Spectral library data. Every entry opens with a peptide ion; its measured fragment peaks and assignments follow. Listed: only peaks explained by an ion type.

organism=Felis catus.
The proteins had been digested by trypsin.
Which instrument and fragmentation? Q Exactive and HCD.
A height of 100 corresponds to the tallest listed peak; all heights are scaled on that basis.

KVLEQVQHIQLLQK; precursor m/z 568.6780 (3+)
101.071 15 Q immonium
102.055 7 E immonium
110.072 23 H immonium
129.102 100 y1-18
130.087 18 y1-17
147.113 23 y1
257.161 9 y2-18
275.171 8 y2
388.256 7 y3
481.775 7 b8^2+
501.341 7 y4
563.004 9 parent-17^3+
602.349 16 b10^2+
629.403 9 y5
658.887 6 b11^2+
659.389 6 b11^2+ isotope
682.401 10 y11^2+
738.928 22 y12^2+
742.480 7 y6
879.538 11 y7
Confidence in the match: 0.99

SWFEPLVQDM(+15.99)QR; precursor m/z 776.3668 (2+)
120.081 28 F immonium
159.092 5 W immonium
175.118 6 y1
183.149 11 int. PL-28
211.144 9 int. PL
246.123 45 a2
249.123 9 int. FE-28
274.119 100 b2
277.118 22 int. FE
306.159 1 int. WF-28
310.212 3 int. PLV
334.153 1 int. WF
374.173 3 int. FEP
386.216 5 y3-64
421.188 19 b3
450.211 7 y3
453.228 1 y7^2+
463.199 3 int. WFE
469.759 6 y8-64^2+
501.241 3 y4-64
501.755 22 y8^2+
522.234 3 a4
532.219 1 b4-18
550.230 6 b4
565.240 7 y4
629.301 7 y5-64
693.297 21 y5
728.369 6 y6-64
792.368 14 y6
841.446 3 y7-64
905.446 4 y7
938.504 50 y8-64
985.477 1 y8-17
1002.503 66 y8
1067.550 9 y9-64
1113.530 1 y9-18
1131.537 11 y9
1214.612 11 y10-64
1278.611 10 y10
Confidence in the match: 0.99

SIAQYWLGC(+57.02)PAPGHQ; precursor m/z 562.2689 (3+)
101.071 5 Q immonium
110.072 17 H immonium
130.050 2 y1-17
133.043 29 C(cam) immonium
136.076 9 Y immonium
141.102 12 int. PA-28
147.077 6 y1
159.092 17 W immonium
169.098 10 int. PA
171.113 4 int. LG
173.129 51 a2
190.064 3 int. GC(+57.02)-28
195.088 4 int. GH
200.103 13 int. AQ
201.123 20 b2
218.059 3 int. GC(+57.02)
219.608 6 y4^2+
284.135 21 y2
292.140 18 int. PGH
300.170 3 int. WL
303.654 14 y6^2+
322.154 6 int. YW-28
341.156 5 y3
350.149 12 int. YW
363.168 7 int. AQY
382.209 3 b4-18
383.670 2 y7^2+
400.219 4 b4
420.200 7 y4-18
421.183 2 y4-17
438.210 100 y4
460.232 9 int. PAPGH
463.232 3 int. YWL
509.249 9 y5
545.269 5 b5-18
549.244 3 int. AQYW
606.299 41 y6
731.351 3 b6-18
749.358 5 b6
823.354 8 y8
862.446 2 b7
Confidence in the match: 0.99

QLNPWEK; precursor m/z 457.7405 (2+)
101.071 25 a1
102.055 8 E immonium
129.102 100 y1-18
130.086 43 y1-17
147.113 62 y1
159.092 24 W immonium
214.155 36 a2
224.140 24 b2-18
225.123 31 b2-17
242.150 14 b2
258.144 38 y2-18
276.156 32 y2
338.182 41 b3-18
339.165 36 b3-17
398.182 8 int. NPW
413.184 28 int. PWE
448.734 60 parent-18^2+
462.231 28 y3
527.222 8 int. NPWE
559.286 92 y4
621.308 17 b5-18
656.308 8 y5-17
673.326 36 y5
750.354 6 b6-18
786.418 7 y6
Confidence in the match: 0.99